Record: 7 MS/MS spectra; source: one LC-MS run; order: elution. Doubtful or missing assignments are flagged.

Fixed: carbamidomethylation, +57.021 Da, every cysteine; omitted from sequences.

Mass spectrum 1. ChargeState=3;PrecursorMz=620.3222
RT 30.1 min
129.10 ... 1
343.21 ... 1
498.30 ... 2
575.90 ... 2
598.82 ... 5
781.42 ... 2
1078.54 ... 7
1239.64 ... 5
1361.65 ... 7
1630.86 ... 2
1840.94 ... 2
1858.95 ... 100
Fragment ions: {"y10+": 1078.54, "y13+": 1361.65, "b4+": 498.30, "b7+": 781.42, "precursor+": 1858.95}
Proposed peptide: LLRDPADASGTRWASSR 60%; another sequence or form 40%

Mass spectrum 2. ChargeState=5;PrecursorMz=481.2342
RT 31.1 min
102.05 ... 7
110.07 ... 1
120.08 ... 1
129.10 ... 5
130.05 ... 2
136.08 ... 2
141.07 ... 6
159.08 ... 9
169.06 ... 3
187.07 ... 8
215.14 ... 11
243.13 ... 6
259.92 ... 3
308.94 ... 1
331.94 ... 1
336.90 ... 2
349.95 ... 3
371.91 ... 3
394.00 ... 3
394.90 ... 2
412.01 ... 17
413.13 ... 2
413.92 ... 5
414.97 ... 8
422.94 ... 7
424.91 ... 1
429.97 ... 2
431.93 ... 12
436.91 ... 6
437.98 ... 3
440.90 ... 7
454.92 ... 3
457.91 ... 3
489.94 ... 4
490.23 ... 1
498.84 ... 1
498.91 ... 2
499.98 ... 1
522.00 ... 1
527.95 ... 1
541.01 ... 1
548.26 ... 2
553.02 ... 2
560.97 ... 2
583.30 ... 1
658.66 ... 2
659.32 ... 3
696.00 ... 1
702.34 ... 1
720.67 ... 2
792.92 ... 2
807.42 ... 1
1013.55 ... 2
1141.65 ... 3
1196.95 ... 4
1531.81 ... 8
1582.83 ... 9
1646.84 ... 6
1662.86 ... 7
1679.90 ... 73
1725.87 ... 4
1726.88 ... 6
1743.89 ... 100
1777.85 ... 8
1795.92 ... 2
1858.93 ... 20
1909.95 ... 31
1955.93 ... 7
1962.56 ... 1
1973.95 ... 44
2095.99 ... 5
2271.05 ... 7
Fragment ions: {"y8+": 1013.55, "y9+": 1141.65, "y12+": 1531.81, "y13+": 1646.84, "y14+": 1743.89, "y15+": 1858.93, "y16+": 1973.95, "y16+++": 658.66, "y18+++": 720.67, "b2+": 243.13, "y13-CH4SO+": 1582.83, "y14-CH4SO+": 1679.90, "y14-H2O+": 1725.87, "y14-NH3+": 1726.88, "y16-CH4SO+": 1909.95, "y16-H2O+": 1955.93, "y19-H2O+": 2271.05, "a2+": 215.14, "internal EG-CO": 159.08, "internal EG-H2O": 169.06, "internal EG": 187.07, "immonium F": 120.08, "immonium Y": 136.08}
Proposed peptide: LEGEDDPDRSM[+15.9949]KLSFRTRAY 90%

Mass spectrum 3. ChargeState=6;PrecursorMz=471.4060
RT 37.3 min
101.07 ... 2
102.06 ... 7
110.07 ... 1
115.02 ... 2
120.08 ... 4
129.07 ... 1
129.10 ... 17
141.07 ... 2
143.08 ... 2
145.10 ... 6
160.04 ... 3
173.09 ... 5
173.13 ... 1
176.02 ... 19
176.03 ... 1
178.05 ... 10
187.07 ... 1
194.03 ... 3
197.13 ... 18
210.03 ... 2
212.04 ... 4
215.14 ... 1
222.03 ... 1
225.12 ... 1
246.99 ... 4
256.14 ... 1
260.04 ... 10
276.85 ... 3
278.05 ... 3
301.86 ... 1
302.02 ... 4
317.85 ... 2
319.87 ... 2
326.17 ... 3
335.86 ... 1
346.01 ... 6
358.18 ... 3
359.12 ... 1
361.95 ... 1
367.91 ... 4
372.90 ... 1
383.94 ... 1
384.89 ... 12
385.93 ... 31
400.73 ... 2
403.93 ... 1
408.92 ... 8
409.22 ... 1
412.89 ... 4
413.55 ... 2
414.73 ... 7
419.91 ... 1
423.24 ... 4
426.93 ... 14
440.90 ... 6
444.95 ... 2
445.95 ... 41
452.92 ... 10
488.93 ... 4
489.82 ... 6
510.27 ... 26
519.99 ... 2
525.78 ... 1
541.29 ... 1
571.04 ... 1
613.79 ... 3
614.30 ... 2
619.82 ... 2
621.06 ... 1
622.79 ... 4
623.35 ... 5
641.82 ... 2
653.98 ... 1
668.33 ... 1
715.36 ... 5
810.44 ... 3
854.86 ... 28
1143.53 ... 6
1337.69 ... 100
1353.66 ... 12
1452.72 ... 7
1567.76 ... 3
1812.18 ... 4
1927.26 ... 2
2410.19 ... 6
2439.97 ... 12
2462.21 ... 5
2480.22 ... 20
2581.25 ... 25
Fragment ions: {"y3+": 423.24, "y4+": 510.27, "y5+": 623.35, "y11+": 1337.69, "y12+": 1452.72, "y13+": 1567.76, "y21+": 2480.22, "y22+": 2581.25, "b7++": 414.73, "y21-H2O+": 2462.21, "b2-H2O+": 225.12, "b3-H2O+": 326.17, "b7-H2O+": 810.44, "b11-H2O++": 619.82, "b12-H2O+": 1353.66, "a1+": 102.06, "a2+": 215.14, "internal PDRSMK": 715.36, "immonium F": 120.08}
Proposed peptide: ELTAEKRLEGEDDPDRSMKLSFRT 90%

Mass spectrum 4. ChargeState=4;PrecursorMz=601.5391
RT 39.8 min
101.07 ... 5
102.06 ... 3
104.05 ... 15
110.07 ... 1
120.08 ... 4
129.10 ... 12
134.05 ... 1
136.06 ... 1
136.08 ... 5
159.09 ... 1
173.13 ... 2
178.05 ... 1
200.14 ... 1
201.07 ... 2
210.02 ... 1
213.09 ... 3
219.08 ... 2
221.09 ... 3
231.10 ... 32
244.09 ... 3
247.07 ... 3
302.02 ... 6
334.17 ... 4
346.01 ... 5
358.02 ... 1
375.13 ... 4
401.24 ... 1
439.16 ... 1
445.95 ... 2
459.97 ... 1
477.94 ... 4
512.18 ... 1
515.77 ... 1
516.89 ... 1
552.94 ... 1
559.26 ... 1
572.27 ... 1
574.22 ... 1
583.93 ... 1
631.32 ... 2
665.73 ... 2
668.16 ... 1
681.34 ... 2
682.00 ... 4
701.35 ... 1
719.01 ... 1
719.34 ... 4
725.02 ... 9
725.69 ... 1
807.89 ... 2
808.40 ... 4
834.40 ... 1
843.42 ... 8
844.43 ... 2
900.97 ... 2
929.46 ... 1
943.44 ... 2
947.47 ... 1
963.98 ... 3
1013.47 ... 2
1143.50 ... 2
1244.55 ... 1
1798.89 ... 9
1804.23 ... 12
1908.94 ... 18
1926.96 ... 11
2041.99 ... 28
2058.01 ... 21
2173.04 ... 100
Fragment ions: {"y1+": 134.05, "y2+": 231.10, "b2+": 247.07, "b3+": 375.13, "b5+": 559.26, "b8+": 929.46, "b9++": 515.77, "b18+": 2058.01, "b19+": 2173.04, "b19+++": 725.02, "y2-H2O+": 213.09, "a2+": 219.08, "internal AK": 200.14, "internal DQ": 244.09, "immonium Q": 101.07, "immonium E": 102.06, "immonium M": 104.05}
Proposed peptide: MDQLAKELTAEKRLEGEDDPD 90%

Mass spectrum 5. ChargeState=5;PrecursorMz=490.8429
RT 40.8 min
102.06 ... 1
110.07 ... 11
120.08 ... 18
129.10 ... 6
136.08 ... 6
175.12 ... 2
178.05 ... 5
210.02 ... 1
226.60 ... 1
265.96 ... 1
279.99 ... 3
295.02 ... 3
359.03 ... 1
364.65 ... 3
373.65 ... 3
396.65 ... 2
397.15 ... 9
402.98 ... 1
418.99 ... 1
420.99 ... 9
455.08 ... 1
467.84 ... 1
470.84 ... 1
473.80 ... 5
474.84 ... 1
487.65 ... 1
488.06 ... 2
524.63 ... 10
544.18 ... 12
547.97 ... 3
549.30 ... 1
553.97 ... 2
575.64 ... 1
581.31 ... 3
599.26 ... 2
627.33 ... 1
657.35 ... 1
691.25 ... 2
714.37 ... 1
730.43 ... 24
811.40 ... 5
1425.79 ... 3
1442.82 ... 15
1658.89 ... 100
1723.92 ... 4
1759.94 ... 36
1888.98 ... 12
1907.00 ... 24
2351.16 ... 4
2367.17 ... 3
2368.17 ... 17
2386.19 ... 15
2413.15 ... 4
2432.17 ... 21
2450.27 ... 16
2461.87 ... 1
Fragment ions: {"y1+": 175.12, "y6+": 730.43, "y12+": 1442.82, "y13+++": 524.63, "y14+": 1658.89, "y15+": 1759.94, "y16+": 1907.00, "b4+": 397.15, "b5+": 544.18, "b6+": 691.25, "b7++": 396.65, "y12-NH3+": 1425.79, "y16-H2O+": 1888.98, "immonium E": 102.06, "immonium H": 110.07, "immonium F": 120.08}
Proposed peptide: HSDGM[+15.9949]FTSELSRLQDSARLQR 90%

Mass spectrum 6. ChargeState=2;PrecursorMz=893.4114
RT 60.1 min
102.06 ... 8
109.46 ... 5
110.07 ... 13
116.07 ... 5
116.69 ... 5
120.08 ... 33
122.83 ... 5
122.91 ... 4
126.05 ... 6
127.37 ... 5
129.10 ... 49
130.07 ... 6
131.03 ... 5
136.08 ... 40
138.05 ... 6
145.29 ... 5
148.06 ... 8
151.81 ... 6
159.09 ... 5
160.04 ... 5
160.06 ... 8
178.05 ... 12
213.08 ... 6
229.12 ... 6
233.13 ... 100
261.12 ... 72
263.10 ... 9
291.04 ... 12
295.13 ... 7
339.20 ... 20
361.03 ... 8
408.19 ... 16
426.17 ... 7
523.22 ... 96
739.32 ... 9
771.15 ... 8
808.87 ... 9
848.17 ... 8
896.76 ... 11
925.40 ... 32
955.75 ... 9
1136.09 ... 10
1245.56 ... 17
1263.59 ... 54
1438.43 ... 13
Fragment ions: {"y1+": 148.06, "y2+": 295.13, "y6+": 739.32, "y7+": 925.40, "y10+": 1263.59, "b2+": 261.12, "b3+": 408.19, "b4+": 523.22, "a2+": 233.13, "internal DP": 213.08, "internal FD": 263.10, "internal PLQ": 339.20, "internal YFD": 426.17, "immonium E": 102.06, "immonium F": 120.08, "immonium Y": 136.08, "immonium W": 159.09}
Proposed peptide: PYFDPLQWKNSDFE 99%

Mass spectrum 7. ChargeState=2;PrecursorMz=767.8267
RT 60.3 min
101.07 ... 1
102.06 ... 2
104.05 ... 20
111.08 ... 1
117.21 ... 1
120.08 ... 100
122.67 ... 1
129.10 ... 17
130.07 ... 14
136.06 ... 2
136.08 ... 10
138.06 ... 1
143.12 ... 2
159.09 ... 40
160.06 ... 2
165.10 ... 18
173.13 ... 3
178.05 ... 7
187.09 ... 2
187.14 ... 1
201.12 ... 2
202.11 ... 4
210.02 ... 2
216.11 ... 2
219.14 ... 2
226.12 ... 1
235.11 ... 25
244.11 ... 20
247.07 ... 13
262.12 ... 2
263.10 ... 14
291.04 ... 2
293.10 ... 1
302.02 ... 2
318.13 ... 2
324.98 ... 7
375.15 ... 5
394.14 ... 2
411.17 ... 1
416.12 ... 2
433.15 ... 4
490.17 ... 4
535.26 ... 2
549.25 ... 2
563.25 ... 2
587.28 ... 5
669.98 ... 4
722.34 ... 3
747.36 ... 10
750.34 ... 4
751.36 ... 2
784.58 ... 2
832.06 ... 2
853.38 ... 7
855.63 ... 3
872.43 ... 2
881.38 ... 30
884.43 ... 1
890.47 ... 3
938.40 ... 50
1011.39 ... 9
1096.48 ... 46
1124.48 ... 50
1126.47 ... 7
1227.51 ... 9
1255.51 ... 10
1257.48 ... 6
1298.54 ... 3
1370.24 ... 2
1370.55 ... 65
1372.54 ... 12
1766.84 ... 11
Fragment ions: {"y1+": 165.10, "y3+": 411.17, "b2+": 201.12, "b5+": 587.28, "b6+": 750.34, "b7+": 881.38, "b8+": 938.40, "b9+": 1124.48, "b10+": 1255.51, "b11+": 1370.55, "y2-H2O+": 262.12, "a2+": 173.13, "a6+": 722.34, "a9+": 1096.48, "internal GW-CO": 216.11, "internal GW": 244.11, "internal MD": 247.07, "internal WM": 318.13, "internal MGW": 375.15, "internal WMD": 433.15, "internal GWMD": 490.17, "immonium M": 104.05, "immonium F": 120.08, "immonium Y": 136.08, "immonium W": 159.09}
Proposed peptide: ISDRDYMGWMDF-[-0.9840] 99%

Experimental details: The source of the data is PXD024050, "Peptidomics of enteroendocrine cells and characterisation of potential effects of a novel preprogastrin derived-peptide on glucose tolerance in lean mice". organism=Mus musculus. No digest: the peptides were measured without adding a protease. The mass spectrometer was Q Exactive.